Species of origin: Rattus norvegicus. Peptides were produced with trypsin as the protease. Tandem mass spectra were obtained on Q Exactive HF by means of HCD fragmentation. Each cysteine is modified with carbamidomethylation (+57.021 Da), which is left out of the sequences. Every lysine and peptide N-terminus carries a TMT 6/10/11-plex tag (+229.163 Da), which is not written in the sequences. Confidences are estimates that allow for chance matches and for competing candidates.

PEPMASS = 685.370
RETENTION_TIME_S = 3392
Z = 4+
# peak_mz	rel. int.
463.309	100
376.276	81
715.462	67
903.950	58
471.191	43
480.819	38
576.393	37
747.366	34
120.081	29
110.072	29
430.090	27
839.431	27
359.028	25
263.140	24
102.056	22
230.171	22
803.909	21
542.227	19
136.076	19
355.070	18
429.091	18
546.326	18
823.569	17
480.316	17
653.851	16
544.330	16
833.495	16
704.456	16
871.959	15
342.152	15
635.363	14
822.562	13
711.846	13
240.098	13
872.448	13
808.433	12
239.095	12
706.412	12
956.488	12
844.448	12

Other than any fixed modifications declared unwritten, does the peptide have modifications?
Yes, report oxidation on M2.

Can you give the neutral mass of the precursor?
2737.451 Da. Working: subtract the proton mass 1.00728 from the m/z, then multiply by 4.

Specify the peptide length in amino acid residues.
20 amino acid residues.

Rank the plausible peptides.
AM[Oxidation]DFDRDVLNALAEVEQLSK [secure, 99%]

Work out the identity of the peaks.
imm(E) at 102.056 | imm(F) at 120.081 | intact tag at 230.171 | y(1) at 376.276 | y(2) at 463.309 | y(3) at 576.393 | y(4) at 704.456 | b(10)++ at 711.846 | b(11)++ at 747.366 | b(12)++ at 803.909 | y(5) at 833.495 | b(13)++ at 839.431 | b(14)++ at 903.950

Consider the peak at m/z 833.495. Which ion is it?
m/z 833.495 is due to y(5), that is, the last 5 residues (EQLSK), charge 1+.

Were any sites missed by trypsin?
1: after R6.

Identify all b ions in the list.
b10, b11, b12, b13 and b14.